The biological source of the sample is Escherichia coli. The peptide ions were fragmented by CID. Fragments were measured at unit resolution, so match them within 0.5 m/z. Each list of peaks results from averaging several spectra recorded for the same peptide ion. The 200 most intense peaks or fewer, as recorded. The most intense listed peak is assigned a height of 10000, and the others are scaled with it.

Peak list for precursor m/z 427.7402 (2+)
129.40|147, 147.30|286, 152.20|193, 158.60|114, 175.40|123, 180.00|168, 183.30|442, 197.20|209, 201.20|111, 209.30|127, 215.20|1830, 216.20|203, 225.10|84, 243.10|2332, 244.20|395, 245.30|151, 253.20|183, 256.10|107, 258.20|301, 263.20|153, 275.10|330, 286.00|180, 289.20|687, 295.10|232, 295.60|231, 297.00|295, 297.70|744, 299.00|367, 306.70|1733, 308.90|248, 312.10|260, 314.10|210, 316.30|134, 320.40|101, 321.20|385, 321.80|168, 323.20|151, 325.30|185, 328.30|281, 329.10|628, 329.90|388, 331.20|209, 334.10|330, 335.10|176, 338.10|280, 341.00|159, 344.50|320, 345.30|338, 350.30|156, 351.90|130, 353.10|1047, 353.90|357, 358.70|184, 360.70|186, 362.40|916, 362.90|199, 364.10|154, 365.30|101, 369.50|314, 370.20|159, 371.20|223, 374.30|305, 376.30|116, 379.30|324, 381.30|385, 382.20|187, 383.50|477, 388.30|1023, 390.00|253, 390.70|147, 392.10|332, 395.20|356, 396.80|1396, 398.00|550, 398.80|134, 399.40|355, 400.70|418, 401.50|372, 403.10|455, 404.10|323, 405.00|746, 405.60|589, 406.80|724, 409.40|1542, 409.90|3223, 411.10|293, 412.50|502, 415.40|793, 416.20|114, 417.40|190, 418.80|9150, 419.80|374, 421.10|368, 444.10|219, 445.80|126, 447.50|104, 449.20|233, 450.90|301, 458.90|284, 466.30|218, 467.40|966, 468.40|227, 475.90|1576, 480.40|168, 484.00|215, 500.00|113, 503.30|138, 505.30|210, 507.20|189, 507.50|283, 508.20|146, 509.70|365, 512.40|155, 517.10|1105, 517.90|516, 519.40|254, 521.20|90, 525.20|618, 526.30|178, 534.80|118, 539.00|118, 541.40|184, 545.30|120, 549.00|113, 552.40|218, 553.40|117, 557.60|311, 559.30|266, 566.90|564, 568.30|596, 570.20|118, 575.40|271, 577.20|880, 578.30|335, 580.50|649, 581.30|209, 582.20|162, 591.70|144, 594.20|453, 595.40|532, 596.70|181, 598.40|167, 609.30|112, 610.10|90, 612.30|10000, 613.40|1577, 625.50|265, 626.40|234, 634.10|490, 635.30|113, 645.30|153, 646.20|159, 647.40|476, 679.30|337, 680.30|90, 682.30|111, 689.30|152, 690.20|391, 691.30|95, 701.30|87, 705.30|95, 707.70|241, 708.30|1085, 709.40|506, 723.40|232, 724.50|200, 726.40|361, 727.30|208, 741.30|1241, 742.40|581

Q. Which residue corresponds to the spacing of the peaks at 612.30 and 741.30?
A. They sit 129.00 apart, and that matches glutamate (E) (residue mass 129.04).

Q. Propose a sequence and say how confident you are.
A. LESHLQK
P(correct): 99%

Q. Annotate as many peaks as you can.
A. a_2 at 215.20; b_2 at 243.10; y_2 at 275.10; y_5^2 at 306.70; b_3-H2O at 312.10; y_6-H2O^2 at 362.40; y_3 at 388.30; prec-H2O^2 at 418.80; b_4-H2O at 449.20; b_4 at 467.40; b_4+i at 468.40; y_5 at 612.30; y_5+i at 613.40; b_6 at 708.30; b_6+i at 709.40; y_6 at 741.30; y_6+i at 742.40

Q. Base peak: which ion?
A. The annotation at m/z 612.30 is y_5, which stands for the last 5 residues (SHLQK), charge 1+.

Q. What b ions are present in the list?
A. b2, b4 and b6.

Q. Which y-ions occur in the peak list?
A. y2, y3, y5 and y6.

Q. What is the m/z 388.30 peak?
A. The peak at m/z 388.30 comes from y_3, that is, the last 3 residues (LQK), charge 1+.